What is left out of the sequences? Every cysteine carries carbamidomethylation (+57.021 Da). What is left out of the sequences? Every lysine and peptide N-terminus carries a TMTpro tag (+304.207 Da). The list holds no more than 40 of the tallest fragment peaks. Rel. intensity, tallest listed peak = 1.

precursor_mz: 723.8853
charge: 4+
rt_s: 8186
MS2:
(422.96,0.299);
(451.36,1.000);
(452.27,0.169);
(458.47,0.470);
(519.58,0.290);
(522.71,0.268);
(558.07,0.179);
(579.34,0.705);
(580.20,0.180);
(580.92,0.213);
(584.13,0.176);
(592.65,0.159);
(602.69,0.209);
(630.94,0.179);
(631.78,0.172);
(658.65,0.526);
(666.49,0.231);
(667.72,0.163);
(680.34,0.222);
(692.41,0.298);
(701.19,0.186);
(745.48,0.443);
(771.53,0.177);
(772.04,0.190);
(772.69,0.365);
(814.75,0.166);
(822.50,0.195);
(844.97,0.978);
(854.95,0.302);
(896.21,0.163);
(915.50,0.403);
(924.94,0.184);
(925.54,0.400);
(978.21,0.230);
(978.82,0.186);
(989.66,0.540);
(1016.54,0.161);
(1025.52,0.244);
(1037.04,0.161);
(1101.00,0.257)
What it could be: {"TLPEVAECFDEITYVELQK": 0.99}
Formula: C118[13C]14H208N24[15N]4O41S
Monoisotopic mass: 2891.5124 Da
Precursor error: -0.1 ppm
Protein: Heterogeneous nuclear ribonucleoprotein U (Hnrnpu, Q8VEK3)
Location: 617-635
Precursor neutral mass: 2891.512 Da
Peptide ends: one end was not made by the enzyme
Residues whose order the peaks leave open: T1-E4, V5-A6, D10-I12, T13-E16
Marked peaks:
- 451.36: y1
- 452.27: y1 isotope
- 458.47: b6 2+
- 579.34: y2
- 580.20: y2 isotope
- 692.41: y3
- 745.48: b4
- 771.53: y10 2+
- 844.97: y11 2+
- 854.95: b12 2+
- 915.50: b6
- 924.94: y12 2+
- 978.21: b14-H2O 2+
- 989.66: y13 2+
- 1101.00: b16 2+

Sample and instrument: Origin (species): Mus musculus. Protein digestion was performed with trypsin. Acquisition: CID on Orbitrap Eclipse. Fragment tolerance: 0.5 m/z.